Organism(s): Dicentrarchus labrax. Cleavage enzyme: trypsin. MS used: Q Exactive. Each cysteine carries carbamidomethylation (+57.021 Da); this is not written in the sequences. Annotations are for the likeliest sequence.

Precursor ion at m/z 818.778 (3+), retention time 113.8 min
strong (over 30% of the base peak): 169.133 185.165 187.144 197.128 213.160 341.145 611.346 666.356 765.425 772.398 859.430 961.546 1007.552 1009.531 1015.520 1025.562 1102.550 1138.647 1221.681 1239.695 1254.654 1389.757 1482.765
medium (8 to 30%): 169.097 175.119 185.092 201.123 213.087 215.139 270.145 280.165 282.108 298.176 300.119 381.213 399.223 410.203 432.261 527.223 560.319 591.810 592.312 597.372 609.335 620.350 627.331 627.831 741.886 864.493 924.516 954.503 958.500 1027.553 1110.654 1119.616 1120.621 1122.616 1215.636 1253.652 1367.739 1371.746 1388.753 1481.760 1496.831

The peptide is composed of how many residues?
It has 22 residues.

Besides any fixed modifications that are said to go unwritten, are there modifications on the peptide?
None to report.

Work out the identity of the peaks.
{"y3": 432.261, "y4": 560.319, "y6": 772.398, "y7": 859.430, "y8": 958.500, "y9": 1015.520, "y10": 1102.550, "y11": 1215.636, "b2": 213.160, "b5": 597.372, "b8": 924.516, "b9": 1025.562, "b10": 1138.647, "b11": 1239.695, "b11++": 620.350, "b14": 1496.831, "b11-H2O": 1221.681, "b11-H2O++": 611.346, "a2": 185.165, "a10": 1110.654, "SP internal": 185.092, "TI-CO internal": 187.144, "TI-H2O internal": 197.128, "LS internal": 201.123, "PD internal": 213.087, "TI internal": 215.139, "SPD-H2O internal": 282.108, "SPD internal": 300.119, "PDQ internal": 341.145, "PDQW internal": 527.223}

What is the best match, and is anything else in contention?
VLLDRPETTITLSGVSPDQWVK [near certain, 99%]
Another precursor seems to contribute: KPIHLSYDIDAIDPSITPATGTPVVGGLTYR [z=4] - y1 175.119, y5 609.335, y6 666.356, y7 765.425, y8 864.493, b8 954.503, y9 961.546, y11 1119.616, b11 1253.652, y14 1388.753, b13 1481.760